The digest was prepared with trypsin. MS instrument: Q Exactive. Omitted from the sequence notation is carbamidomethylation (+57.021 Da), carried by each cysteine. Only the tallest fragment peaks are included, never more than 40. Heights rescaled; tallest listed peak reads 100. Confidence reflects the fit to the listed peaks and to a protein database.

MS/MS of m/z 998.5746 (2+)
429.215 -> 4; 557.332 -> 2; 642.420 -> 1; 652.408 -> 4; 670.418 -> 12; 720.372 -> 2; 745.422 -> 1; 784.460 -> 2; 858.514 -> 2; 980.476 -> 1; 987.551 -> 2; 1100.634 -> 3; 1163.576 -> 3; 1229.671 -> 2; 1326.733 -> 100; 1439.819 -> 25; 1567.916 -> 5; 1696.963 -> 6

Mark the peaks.
557.332 b5 | 642.420 a6 | 652.408 b6-H2O | 670.418 b6 | 745.422 y7 | 784.460 y14(2+) | 858.514 y8 | 987.551 y9 | 1100.634 y10 | 1229.671 y11 | 1326.733 y12 | 1439.819 y13 | 1567.916 y14 | 1696.963 y15

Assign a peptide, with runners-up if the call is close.
SLVEKLPELEILLTDGAR
Confidence: 99%